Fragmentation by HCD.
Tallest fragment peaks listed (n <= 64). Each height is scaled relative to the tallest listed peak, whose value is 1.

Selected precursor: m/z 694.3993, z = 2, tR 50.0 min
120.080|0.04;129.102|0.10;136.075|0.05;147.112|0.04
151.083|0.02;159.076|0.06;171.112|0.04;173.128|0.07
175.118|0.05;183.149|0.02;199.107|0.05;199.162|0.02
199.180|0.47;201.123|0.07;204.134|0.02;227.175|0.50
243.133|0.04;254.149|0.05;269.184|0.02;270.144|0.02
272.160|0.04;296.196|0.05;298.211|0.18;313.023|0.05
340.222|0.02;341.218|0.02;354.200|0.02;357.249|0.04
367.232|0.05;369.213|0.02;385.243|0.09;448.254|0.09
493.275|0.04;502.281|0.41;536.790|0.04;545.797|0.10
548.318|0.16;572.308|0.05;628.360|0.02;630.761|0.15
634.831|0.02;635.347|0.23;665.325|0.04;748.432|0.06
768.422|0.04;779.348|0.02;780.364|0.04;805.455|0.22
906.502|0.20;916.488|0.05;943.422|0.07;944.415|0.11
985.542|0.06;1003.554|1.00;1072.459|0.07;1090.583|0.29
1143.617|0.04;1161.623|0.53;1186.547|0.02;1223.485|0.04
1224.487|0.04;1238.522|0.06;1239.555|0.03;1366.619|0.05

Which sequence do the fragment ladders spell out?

Given a precursor m/z of 694.3993 and a charge of 2+, the neutral mass equals 1386.784 Da.

Take water plus a proton (19.018) as the start and read the y series from the C-terminus:
y1 175.118: +156.100 = R
y? 548.318: +373.200 = residues left unassigned
y? 635.347: +87.029 = S
y? 748.432: +113.085 = L/I
y? 805.455: +57.023 = G
y? 906.502: +101.047 = T
y? 1003.554: +97.052 = P
y? 1090.583: +87.029 = S
y? 1161.623: +71.040 = A
Gap from the last y ion to MH+: 226.17 = maybe L/I + L/I

b series | from N-terminus | start H+ (1.007):
b2 227.175: +226.168 = maybe L/I + L/I
b3 298.211: +71.036 = A
b4 385.243: +87.032 = S

Together the steps give [226.168 Da]ASPTGLS[373.200 Da]R, with each open stretch written as its mass. L = Leu or Ile.

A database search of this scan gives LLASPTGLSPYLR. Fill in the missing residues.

226.168 Da is LL, whose residues add up to 226.168.
373.200 Da is PYL, whose residues add up to 373.200.
The whole peptide comes to 1386.787 Da, against 1386.784 measured.

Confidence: 0.99
Matched peaks: {"175.118": "y1", "548.318": "y4", "635.347": "y5", "748.432": "y6", "805.455": "y7", "906.502": "y8", "1003.554": "y9", "502.281": "y9++", "1090.583": "y10", "545.797": "y10++", "1161.623": "y11", "227.175": "b2", "298.211": "b3", "385.243": "b4", "985.542": "y9-H2O", "493.275": "y9-H2O++", "536.790": "y10-H2O++", "1143.617": "y11-H2O", "572.308": "y11-H2O++", "367.232": "b4-H2O", "199.180": "a2", "357.249": "a4", "159.076": "int AS", "171.112": "int GL", "173.128": "int LS-CO", "199.107": "int PT", "201.123": "int LS", "254.149": "int LAS-H2O", "272.160": "int LAS", "369.213": "int LASP", "136.075": "imm Y"}